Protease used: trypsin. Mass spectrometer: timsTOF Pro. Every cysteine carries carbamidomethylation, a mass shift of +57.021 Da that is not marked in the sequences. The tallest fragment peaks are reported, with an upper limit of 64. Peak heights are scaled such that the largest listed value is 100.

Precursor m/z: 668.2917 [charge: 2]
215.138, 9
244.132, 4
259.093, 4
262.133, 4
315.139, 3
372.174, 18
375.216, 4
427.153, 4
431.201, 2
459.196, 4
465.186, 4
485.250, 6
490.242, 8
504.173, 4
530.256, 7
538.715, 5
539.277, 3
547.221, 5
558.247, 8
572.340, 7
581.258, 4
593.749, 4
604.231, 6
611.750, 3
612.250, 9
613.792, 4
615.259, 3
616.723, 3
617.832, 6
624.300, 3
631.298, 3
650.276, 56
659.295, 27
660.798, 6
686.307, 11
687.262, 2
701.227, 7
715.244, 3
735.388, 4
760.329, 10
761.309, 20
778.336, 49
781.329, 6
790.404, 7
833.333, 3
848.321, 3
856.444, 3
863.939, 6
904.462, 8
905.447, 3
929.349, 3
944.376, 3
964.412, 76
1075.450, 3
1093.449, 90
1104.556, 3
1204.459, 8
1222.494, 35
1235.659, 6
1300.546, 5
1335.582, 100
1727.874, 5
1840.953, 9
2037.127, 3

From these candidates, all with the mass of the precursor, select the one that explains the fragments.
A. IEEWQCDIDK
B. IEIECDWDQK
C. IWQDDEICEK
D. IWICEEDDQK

Select A (IEEWQCDIDK). In terms of matched b and y ions, the counts are 10 for A, 4 for B, 2 for C and 2 for D.

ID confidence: very high, 99%
Peak assignments: 215.138 is a2; 262.133 is y2; 372.174 is b3; 375.216 is y3; 490.242 is y4; 504.173 is int(CDID); 530.256 is a4; 538.715 is y8-NH3^2; 558.247 is b4; 611.750 is y9^2; 650.276 is y5; 659.295 is p-H2O^2; 686.307 is b5; 760.329 is y6-H2O; 761.309 is y6-NH3; 778.336 is y6; 964.412 is y7; 1075.450 is y8-H2O; 1093.449 is y8; 1222.494 is y9; 1335.582 is p